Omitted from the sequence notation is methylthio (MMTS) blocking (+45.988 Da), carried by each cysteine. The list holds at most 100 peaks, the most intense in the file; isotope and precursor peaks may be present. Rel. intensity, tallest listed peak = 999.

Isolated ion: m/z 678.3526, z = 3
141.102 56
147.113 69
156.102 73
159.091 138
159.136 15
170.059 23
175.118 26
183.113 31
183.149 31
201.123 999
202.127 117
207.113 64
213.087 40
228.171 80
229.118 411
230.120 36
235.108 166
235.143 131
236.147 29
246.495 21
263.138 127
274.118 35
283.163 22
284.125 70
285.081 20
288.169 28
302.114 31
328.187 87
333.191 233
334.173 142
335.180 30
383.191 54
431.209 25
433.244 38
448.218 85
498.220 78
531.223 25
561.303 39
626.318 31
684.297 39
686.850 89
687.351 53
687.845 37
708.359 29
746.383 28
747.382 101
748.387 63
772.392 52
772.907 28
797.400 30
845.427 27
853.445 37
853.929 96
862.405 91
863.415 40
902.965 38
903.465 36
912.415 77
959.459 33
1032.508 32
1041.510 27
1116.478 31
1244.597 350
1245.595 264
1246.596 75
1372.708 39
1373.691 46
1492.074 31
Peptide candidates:
1. DIVYAVKPDAVDWIDWK	99%
Mods: none | Molecular formula: C97H141N21O27 | Calculated monoisotopic mass: 2032.0306 Da | Mass error: +2.6 ppm | From protein: Uncharacterized protein LOC108252177 (LOC108252177, A0A3Q0IUW8) | Position in protein: 102-118 | Residues the ladder does not order: D1-I2, Y4-V6, P8-D9, A10-V11
Annotated peaks: 147.113 y1 | 159.091 immonium W | 201.123 a2 | 202.127 a2 isotope | 207.113 YA-CO internal | 213.087 PD internal | 228.171 VK internal | 229.118 b2 | 230.120 b2 isotope | 235.108 YA internal | 235.143 VY-CO internal | 236.147 VY-CO internal isotope | 263.138 VY internal | 274.118 DW-CO internal | 284.125 PDA internal | 302.114 DW internal | 328.187 b3 | 333.191 y2 | 334.173 VYA internal | 383.191 PDAV internal | 433.244 VYAV internal | 448.218 y3 | 498.220 PDAVD internal | 561.303 y4 | 684.297 PDAVDW internal | 686.850 y11++ | 687.351 y11++ isotope | 747.382 y5 | 748.387 y5 isotope | 862.405 y6 | 863.415 y6 isotope | 902.965 y15++ | 903.465 y15++ isotope | 1032.508 y8 | 1244.597 y10 | 1245.595 y10 isotope | 1246.596 y10 2nd isotope

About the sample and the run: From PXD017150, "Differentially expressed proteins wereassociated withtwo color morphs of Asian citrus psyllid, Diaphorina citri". The sample was prepared from Diaphorina citri. Digestion: trypsin. The peptides were measured on Q Exactive.